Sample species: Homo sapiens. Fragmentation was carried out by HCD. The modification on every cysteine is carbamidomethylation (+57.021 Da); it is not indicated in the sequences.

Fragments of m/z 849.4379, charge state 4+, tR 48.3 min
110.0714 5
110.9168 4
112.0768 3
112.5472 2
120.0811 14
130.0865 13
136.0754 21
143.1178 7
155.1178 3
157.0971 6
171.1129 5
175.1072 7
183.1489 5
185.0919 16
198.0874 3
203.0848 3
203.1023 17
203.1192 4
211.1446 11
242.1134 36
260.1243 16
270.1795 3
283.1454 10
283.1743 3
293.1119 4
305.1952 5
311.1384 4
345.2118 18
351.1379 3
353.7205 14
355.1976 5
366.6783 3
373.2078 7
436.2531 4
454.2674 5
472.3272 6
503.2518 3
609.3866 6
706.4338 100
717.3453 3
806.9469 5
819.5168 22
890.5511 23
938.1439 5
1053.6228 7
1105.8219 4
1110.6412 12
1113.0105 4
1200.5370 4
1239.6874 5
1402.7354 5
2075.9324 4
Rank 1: [+43.0058]-RTTGIVMDSGDGVTHIVPIYEGYALPHAILR
Est. probability: 90%
Next best: n/a
Elemental formula: C151H240N42O45S
Calculated mass: 3393.7503 Da
Explained intensity: 79%
Bonds covered: 11 of 30
Protein match: Beta-actin-like protein 2 (ACTBL2, Q562R1)
Location: 148-178
Measured neutral mass: 3393.722 Da
Order taken from the database: R1-T14, H15-V17, P18-I19, A28-R31
What each peak is: 110.0714 -> immonium H, 136.0754 -> immonium Y, 143.1178 -> int GI-CO, 157.0971 -> int GV, 171.1129 -> int GI, 175.1072 -> int TT-CO, 183.1489 -> int PI-CO, 185.0919 -> int TT-H2O, 203.1023 -> int TT, 211.1446 -> int PI, 242.1134 -> int TTG-H2O, 260.1243 -> int TTG, 270.1795 -> int GIV, 293.1119 -> int YE, 305.1952 -> y5^2+, 345.2118 -> y6-NH3^2+, 353.7205 -> y6^2+, 373.2078 -> int TTGI, 472.3272 -> y4, 503.2518 -> int PIYE, 609.3866 -> y5, 706.4338 -> y6, 717.3453 -> b14^2+, 806.9469 -> y14^2+, 819.5168 -> y7, 890.5511 -> y8, 1053.6228 -> y9, 1110.6412 -> y10, 1239.6874 -> y11, 1402.7354 -> y12